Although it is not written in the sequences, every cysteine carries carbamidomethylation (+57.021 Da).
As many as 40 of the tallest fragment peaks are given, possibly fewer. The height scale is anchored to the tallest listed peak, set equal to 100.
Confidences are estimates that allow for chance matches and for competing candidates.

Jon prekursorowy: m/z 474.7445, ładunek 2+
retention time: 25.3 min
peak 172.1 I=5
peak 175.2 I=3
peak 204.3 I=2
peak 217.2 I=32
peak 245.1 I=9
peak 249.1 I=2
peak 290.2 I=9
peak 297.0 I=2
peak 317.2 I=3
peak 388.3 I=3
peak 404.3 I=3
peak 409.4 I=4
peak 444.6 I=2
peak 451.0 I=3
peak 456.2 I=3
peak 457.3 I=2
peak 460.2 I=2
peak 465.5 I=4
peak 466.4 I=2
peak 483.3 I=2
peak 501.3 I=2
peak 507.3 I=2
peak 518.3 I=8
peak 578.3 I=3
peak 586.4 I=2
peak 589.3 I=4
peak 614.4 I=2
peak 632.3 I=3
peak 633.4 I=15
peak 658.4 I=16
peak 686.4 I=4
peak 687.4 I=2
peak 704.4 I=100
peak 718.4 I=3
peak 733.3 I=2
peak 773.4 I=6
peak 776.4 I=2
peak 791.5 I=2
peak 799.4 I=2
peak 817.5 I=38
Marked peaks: y(3) +LGK = 317.2, y(4) +S = 404.3, y(5) +N = 518.3, y(6) +D = 633.4, y(7) +A = 704.4, y(8) +L = 817.5, y(8)^2 = 409.4, b(2) +ML = 245.1, b(6) = 632.3, y(5)-NH3 = 501.3, y(7)-H2O = 686.4, a(2) = 217.2
Proposed peptides:
1) MLADNSLGK [0.99]
Modifications: none | Calculated monoisotopic mass: 947.4746 Da | Precursor mass error: -0.2 ppm | Matched intensity: 70% | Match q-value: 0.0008 | Measured neutral mass: 947.474 Da | Order not fixed by the main ion series: L7-K9

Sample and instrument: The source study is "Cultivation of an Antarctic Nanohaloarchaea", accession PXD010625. Recorded for this sample: run type: fraction series; organism: Candidatus Nanohaloarchaeum antarcticus with Halorubrum lacusprofundi (enrichment co-culture); material: cells (whole cell protein extract); extract: SDS-PAGE gel slice, in-gel trypsin digest; fraction: gel slice 175-315 kDa. Enzymatic digestion was performed using trypsin. Instrument | Orbitrap Fusion Lumos. MS2 resolution: low (0.5 m/z tolerance).